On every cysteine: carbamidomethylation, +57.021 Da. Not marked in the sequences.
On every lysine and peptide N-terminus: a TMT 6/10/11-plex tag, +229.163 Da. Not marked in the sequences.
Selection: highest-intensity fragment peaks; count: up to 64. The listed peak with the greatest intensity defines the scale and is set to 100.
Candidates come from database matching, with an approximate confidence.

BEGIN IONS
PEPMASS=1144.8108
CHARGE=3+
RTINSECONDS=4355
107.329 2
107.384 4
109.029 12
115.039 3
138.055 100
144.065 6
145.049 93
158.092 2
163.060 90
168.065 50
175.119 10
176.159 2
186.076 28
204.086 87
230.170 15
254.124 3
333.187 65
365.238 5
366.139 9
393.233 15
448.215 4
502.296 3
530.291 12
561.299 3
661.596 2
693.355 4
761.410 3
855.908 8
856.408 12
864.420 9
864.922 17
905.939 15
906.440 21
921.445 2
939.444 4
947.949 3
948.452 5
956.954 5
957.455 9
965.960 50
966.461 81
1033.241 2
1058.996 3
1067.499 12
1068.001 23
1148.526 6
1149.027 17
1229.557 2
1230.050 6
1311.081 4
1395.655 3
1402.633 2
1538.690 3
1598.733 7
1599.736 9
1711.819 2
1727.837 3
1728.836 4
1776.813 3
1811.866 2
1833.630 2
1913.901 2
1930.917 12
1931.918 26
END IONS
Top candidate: YHYN(HexNAc2Hex8)CSLLDGTR at M+2, probability 90%
Theoretical neutral mass: 3429.4113 Da | Share of listed intensity explained: 67% | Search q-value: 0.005 | From protein: Peptidyl-prolyl cis-trans isomerase FKBP10 (Fkbp10, Q61576) | Protein's organism: Mus musculus | Neutral mass: 3431.411 Da (M+2 peak)
Fragment matches: oxonium HexNAc fragment at 138.06, oxonium HexNAc fragment at 144.07, y1-NH3 at 158.09, oxonium HexNAc-2H2O at 168.07, y1 at 175.12, oxonium HexNAc-H2O at 186.08, oxonium HexNAc at 204.09, intact tag at 230.17, y3 at 333.19, a1 at 365.24, oxonium HexHexNAc at 366.14, b1 at 393.23, y4 at 448.22, a2 at 502.30, b2 at 530.29, y5 at 561.30, b3 at 693.36, y7 at 761.41, Y0 2+ at 864.42, Y0 2+ isotope at 864.92, y8 at 921.45, Y1 2+ at 965.96, Y1 2+ isotope at 966.46, Y2 2+ at 1067.50, Y2 2+ isotope at 1068.00, Y3 2+ at 1148.53, Y3 2+ isotope at 1149.03, Y4 2+ at 1229.56, Y4 2+ isotope at 1230.05, b9 at 1395.66, Y0 at 1727.84, Y0 isotope at 1728.84, Y1 at 1930.92, Y1 isotope at 1931.92

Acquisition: Taxonomy: Mus musculus. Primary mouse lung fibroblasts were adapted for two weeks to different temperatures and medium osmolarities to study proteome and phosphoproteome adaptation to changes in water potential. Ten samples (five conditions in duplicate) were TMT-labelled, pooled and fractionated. Sample details: material: primary lung fibroblasts; tmt channels: control, hypoosmotic, hyperosmotic, low temperature, high temperature (duplicates) mixed in one run. The proteins underwent trypsin digestion. The measurements used Q Exactive as the mass spectrometer and HCD for fragmentation.